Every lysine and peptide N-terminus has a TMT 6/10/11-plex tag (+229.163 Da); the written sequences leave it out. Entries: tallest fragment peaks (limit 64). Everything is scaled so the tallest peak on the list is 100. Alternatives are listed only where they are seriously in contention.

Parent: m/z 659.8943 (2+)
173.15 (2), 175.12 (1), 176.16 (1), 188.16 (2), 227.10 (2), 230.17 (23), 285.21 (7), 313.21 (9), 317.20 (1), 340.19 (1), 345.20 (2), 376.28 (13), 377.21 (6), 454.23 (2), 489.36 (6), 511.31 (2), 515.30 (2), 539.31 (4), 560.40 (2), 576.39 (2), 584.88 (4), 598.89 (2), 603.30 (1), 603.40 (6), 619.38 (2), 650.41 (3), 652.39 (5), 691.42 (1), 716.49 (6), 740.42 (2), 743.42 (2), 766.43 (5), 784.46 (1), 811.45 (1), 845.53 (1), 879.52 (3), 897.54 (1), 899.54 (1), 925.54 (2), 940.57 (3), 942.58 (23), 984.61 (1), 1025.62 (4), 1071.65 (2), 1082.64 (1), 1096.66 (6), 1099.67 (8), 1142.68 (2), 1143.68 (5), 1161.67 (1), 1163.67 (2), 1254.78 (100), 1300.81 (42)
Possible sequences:
1. M[Oxidation]PEINIK: 0.99
Formula: C53[13C]8H105N11[15N]2O16S; Theoretical neutral mass: 1317.7732 Da; Precursor mass error: +0.6 ppm; Share of listed intensity explained: 30%; Bonds covered: 6 of 6; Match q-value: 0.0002; Protein match: AHNAK nucleoprotein (AHNAK, A0A8C0MJ24); Species: Canis lupus; Stretches of unproven order: none
Assigned peaks:
- y1 +K, 376.28
- y2 +I, 489.36
- y3 +N, 603.40
- y4 +I, 716.49
- y5 +E, 845.53
- y6 +P, 942.58
- b1 +M[Oxidation], 377.21
- b3 +PE, 603.30
- b3-CH4SO, 539.31
- b4-CH4SO, 652.39
- b5-CH4SO, 766.43
- b6-CH4SO, 879.52
- intact tag, 230.17

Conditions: The sample was sourced from Canis lupus familiaris. Sample conditions: strain: MDCK-II. Proteolysis: trypsin. Tandem mass spectra were obtained on Orbitrap Fusion Lumos.